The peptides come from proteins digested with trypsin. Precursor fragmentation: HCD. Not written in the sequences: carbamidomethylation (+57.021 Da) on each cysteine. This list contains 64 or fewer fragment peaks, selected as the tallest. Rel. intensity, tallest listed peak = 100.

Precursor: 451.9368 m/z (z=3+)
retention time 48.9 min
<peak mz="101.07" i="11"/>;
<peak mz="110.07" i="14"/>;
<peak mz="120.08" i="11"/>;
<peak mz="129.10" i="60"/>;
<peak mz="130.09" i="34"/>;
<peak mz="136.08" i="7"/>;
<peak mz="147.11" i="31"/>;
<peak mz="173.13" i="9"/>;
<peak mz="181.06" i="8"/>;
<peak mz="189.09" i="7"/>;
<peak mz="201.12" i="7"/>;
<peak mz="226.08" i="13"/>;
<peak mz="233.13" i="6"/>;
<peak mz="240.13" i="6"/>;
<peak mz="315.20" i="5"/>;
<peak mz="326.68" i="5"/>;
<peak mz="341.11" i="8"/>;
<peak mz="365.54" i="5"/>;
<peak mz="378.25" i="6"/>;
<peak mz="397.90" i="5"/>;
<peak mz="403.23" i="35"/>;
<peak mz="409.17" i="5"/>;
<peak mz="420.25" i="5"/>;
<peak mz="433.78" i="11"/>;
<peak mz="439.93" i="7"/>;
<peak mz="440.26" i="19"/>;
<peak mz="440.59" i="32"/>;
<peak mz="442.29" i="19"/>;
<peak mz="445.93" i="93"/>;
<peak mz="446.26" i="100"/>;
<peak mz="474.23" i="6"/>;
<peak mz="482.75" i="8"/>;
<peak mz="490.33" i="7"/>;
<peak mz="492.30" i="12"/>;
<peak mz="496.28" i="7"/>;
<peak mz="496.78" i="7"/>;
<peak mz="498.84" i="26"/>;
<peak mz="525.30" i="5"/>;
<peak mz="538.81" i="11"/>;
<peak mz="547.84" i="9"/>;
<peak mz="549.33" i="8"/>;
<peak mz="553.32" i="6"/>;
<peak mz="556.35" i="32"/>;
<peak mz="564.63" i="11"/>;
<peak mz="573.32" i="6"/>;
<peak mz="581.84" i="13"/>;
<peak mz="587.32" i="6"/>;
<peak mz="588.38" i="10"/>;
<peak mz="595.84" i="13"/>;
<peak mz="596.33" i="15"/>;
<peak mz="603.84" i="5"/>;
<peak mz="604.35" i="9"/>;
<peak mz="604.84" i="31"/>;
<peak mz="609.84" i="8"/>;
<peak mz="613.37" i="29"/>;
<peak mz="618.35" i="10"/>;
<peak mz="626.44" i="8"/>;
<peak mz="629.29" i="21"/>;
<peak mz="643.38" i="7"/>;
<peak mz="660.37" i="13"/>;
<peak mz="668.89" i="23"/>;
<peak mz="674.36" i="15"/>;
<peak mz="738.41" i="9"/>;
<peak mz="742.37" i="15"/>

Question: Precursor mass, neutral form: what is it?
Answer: The calculation (m/z − 1.00728) × 3 returns 1352.789 Da.

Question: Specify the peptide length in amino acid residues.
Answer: Residue count: 11.

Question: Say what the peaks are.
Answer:
- a_1, 101.07
- y_1-H2O, 129.10
- y_1-NH3, 130.09
- y_1, 147.11
- b_2-NH3, 226.08
- b_3-NH3, 341.11
- y_7-NH3++, 433.78
- y_7++, 442.29
- prec-H2O+++, 445.93
- prec-NH3+++, 446.26
- b_8-NH3++, 482.75
- y_8-NH3++, 490.33
- y_8++, 498.84
- y_9-NH3++, 547.84
- y_9++, 556.35
- b_10-NH3++, 595.84
- b_10-NH3++ iso1, 596.33
- b_10++, 604.35
- y_10++, 613.37
- y_5, 626.44

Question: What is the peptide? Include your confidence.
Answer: QNDLTRPRILK
How sure: almost certain

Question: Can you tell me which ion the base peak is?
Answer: What appears at m/z 446.26 is prec-NH3+++, namely the whole peptide after loss of ammonia.

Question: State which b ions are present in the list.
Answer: b10.

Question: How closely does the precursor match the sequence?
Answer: Taking 451.9369 as the calculated m/z, the error equals -0.2 ppm.